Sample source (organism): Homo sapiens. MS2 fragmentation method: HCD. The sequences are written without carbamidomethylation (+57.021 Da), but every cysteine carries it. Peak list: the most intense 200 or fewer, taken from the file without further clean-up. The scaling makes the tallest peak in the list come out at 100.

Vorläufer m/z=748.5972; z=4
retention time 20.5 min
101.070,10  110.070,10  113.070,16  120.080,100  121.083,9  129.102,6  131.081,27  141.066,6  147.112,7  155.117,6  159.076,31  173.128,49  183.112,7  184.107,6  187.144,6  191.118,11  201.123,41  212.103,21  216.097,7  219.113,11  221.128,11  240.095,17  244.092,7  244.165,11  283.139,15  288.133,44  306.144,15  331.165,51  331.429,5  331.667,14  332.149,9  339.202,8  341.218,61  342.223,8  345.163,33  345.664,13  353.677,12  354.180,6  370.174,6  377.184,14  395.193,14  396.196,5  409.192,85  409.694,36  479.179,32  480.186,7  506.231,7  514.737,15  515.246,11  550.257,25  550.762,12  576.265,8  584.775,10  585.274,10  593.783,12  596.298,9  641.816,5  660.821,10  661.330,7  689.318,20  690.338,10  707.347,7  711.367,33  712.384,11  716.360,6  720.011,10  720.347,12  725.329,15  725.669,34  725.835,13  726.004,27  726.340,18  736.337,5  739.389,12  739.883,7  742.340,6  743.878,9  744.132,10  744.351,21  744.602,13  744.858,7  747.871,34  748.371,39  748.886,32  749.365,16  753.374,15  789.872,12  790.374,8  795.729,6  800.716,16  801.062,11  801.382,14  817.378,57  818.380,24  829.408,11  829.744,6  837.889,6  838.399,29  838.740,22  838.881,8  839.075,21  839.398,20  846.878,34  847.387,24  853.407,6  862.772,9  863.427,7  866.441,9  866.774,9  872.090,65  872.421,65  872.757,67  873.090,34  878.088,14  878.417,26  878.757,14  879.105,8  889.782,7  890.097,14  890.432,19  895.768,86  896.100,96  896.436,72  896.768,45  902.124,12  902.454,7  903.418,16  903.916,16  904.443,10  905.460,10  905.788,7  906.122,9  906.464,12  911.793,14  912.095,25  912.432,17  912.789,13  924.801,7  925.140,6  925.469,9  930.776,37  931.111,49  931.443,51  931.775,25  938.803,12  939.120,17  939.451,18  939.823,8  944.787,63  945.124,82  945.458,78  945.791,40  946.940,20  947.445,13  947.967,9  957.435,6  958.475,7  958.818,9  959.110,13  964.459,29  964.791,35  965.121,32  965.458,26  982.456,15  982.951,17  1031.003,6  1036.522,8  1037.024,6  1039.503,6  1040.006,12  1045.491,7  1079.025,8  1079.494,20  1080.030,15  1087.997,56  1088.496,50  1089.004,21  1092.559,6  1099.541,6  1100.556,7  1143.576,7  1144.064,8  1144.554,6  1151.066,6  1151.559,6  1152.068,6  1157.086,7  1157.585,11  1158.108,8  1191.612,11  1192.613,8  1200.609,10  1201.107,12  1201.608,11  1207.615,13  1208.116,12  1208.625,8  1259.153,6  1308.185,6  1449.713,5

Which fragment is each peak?
y1+ = 147.112 | y2+ = 244.165 | y3+ = 341.218 | y7+ = 711.367 | y9+ = 905.460 | y12++ = 596.298 | y13++ = 660.821 | y14++ = 725.329 | y16++ = 846.878 | y17++ = 903.418 | y18++ = 946.940 | y19++ = 982.456 | y21++ = 1087.997 | y21+++ = 725.669 | y24+++ = 838.399 | b3+ = 332.149 | b4+ = 479.179 | b4++ = 240.095 | b6+ = 689.318 | b6++ = 345.163 | b7+ = 817.378 | b7++ = 409.192 | b9++ = 514.737 | b10++ = 550.257 | b11++ = 593.783 | b13++ = 707.347 | y1-H2O+ = 129.102 | y21-NH3++ = 1079.494 | b7-CH4SO+ = 753.374 | b9-NH3++ = 506.231 | b11-H2O++ = 584.775 | prec-NH3++++ = 744.351 | int PNA = 283.139 | int PLQ = 339.202 | int PNAS = 370.174 | immonium Q = 101.070 | immonium H = 110.070 | y3+ isotope = 342.223 | b6++ isotope = 345.664 | b7++ isotope = 409.694 | b4+ isotope = 480.186 | b10++ isotope = 550.762 | b11-H2O++ isotope = 585.274 | y14++ isotope = 725.835 | y21+++ isotope = 726.004 | y21+++ 2nd isotope = 726.340 | prec-NH3++++ isotope = 744.602 | prec-NH3++++ 2nd isotope = 744.858 | b7+ isotope = 818.380 | y24+++ isotope = 838.740 | y24+++ 2nd isotope = 839.075 | y16++ isotope = 847.387 | y17++ isotope = 903.916 | y9+ isotope = 906.464 | y18++ isotope = 947.445 | y19++ isotope = 982.951 | y21++ isotope = 1088.496 | y21++ 2nd isotope = 1089.004

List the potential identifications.
HGHM(+15.99)PLQPNASLNEEEGTQGHPDGTPPK
Confidence: 99%
Competing matches: none close